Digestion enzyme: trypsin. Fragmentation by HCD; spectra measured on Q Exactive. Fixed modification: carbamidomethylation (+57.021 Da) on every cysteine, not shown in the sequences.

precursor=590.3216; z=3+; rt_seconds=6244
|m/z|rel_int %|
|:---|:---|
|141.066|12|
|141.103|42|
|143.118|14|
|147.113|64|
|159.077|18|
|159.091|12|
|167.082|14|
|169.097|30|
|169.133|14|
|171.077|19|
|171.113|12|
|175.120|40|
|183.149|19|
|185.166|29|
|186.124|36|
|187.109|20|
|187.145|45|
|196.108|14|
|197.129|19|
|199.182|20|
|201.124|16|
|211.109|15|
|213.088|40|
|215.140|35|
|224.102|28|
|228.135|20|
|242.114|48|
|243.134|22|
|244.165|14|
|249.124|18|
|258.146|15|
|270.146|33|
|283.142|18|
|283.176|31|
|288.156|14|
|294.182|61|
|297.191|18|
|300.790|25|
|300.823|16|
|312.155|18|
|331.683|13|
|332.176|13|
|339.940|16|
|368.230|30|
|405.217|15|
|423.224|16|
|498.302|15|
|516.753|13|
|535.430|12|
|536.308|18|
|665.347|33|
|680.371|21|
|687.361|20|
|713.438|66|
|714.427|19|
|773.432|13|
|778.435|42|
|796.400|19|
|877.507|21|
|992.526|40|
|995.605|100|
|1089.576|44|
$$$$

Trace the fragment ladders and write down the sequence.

From precursor m/z 590.3216 and charge 3+, the neutral mass comes to 1767.943 Da.

y ions in order from the C-terminus, measured from water plus a proton (19.018):
y1 147.113: +128.095 = K
y2 294.182: +147.069 = F
y3 423.224: +129.042 = E
y4 536.308: +113.084 = L/I
y5 665.347: +129.039 = E
y6 778.435: +113.088 = L/I
y7 877.507: +99.072 = V
y8 992.526: +115.019 = D
y9 1089.576: +97.050 = P
Between the last y ion and the whole peptide (MH+): 679.37 = an unassigned stretch

Starting from a proton (1.007), the b series reads from the N-terminus:
b2 169.097: +168.090 = maybe A + P; order not shown
b3 297.191: +128.094 = K
b4 368.230: +71.039 = A
b ion 680.371: +312.141 = an unassigned stretch

That gives [168.090]KA[312.141]PDVLELEFK; these steps do not settle the rest. Read L as L or I.

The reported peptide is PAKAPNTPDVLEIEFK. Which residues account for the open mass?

The gap of 168.090 is PA, calculated 168.090.
The gap of 312.141 is PNT, calculated 312.143.
Calculated mass 1767.941 Da; observed 1767.943 Da.

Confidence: 99%
Assigned peaks: 147.113 y1 +K | 294.182 y2 +F | 423.224 y3 +E | 536.308 y4 +I | 665.347 y5 +E | 778.435 y6 +L | 877.507 y7 +V | 992.526 y8 +D | 1089.576 y9 +P | 169.097 b2 +PA | 297.191 b3 +K | 368.230 b4 +A | 680.371 b7 +PNT | 405.217 y3-H2O | 331.683 b7-H2O^2 | 332.176 b7-NH3^2 | 141.103 a2 | 283.142 internal APN | 312.155 internal PDV